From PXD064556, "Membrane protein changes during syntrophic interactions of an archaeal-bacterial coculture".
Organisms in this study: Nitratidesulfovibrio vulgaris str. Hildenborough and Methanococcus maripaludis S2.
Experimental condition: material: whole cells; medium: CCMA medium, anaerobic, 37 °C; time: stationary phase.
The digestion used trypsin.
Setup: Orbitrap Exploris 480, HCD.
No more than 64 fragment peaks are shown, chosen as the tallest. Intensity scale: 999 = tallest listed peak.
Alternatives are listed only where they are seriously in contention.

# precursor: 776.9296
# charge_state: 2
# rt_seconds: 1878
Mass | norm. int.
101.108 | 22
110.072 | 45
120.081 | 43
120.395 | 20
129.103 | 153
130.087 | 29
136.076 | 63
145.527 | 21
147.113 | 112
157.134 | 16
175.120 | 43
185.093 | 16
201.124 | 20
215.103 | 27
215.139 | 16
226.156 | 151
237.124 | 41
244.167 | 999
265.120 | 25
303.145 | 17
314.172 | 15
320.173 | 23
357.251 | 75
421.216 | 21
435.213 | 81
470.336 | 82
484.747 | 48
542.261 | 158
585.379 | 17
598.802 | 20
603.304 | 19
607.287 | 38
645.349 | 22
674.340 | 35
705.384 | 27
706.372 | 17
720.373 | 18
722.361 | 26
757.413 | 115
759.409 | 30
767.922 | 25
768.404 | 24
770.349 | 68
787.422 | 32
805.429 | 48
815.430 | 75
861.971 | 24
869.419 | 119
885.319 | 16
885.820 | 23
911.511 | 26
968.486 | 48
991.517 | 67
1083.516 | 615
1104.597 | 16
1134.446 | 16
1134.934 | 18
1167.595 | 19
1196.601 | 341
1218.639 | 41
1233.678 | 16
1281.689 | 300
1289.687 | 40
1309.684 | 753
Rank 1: YRGTEYVVDLLPK
P(correct): 99%
Theoretical neutral mass: 1551.8297 Da | Intensity explained: 79% | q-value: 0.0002 | Protein: Nitrogen regulatory protein P-II (glnK1, Q6M153) | Residues: 46-58 | Measured neutral mass: 1551.845 Da | Order not shown by the fragments: Y1-R2, G3-E5
What each peak is:
147.113 → y1
244.167 → y2
357.251 → y3
470.336 → y4
1233.678 → y11
320.173 → b2
607.287 → b5
770.349 → b6
869.419 → b7
435.213 → b7++
968.486 → b8
484.747 → b8++
1083.516 → b9
542.261 → b9++
1196.601 → b10
598.802 → b10++
1309.684 → b11
129.103 → y1-H2O
130.087 → y1-NH3
226.156 → y2-H2O
303.145 → b2-NH3
1281.689 → a11
767.922 → parent-H2O++
215.103 → int VD
314.172 → int VVD
101.108 → immonium K
136.076 → immonium Y